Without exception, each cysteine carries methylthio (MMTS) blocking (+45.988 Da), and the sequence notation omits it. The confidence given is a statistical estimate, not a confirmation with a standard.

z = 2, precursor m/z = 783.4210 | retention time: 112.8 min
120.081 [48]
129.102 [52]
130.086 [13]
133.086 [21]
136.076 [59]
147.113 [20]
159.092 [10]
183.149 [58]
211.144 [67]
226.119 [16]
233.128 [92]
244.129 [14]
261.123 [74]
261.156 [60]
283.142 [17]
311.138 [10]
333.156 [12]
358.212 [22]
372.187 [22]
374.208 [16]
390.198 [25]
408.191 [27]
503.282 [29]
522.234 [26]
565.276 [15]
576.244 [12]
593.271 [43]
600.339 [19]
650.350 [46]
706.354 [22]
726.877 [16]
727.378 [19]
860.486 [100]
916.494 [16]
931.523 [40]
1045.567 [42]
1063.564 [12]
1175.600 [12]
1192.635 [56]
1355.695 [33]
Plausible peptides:
1. IPYFNAPIFLENK, probability 0.99
Molecular formula: C77H112N16O19; Precursor error: -1.0 ppm; Intensity explained: 94%; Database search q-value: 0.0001; Order taken from the database: P7-I8
Peak identities:
120.081 [48] <immonium F>
129.102 [52] <y1-H2O>
130.086 [13] <y1-NH3>
133.086 [21] <n/a>
136.076 [59] <immonium Y>
147.113 [20] <y1>
159.092 [10] <n/a>
183.149 [58] <a2>
211.144 [67] <b2>
226.119 [16] <n/a>
233.128 [92] <PY-CO internal>
244.129 [14] <y2-NH3>
261.123 [74] <PY internal>
261.156 [60] <y2>
283.142 [17] <NAP internal>
311.138 [10] <YF internal>
333.156 [12] <FNA internal>
358.212 [22] <PIF internal>
372.187 [22] <y3-H2O>
374.208 [16] <b3>
390.198 [25] <y3>
408.191 [27] <PYF internal>
503.282 [29] <y4>
522.234 [26] <PYFN internal>
565.276 [15] <n/a>
576.244 [12] <n/a>
593.271 [43] <PYFNA internal>
600.339 [19] <PIFLE internal>
650.350 [46] <y5>
706.354 [22] <b6>
726.877 [16] <y12^2>
727.378 [19] <y12^2 13C>
860.486 [100] <y7>
916.494 [16] <b8>
931.523 [40] <y8>
1045.567 [42] <y9>
1063.564 [12] <b9>
1175.600 [12] <y10-NH3>
1192.635 [56] <y10>
1355.695 [33] <y11>

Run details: Sample organism: Marchantia polymorpha. Enzyme used for proteolysis: trypsin. MS/MS on Orbitrap Exploris 480, fragmentation by HCD.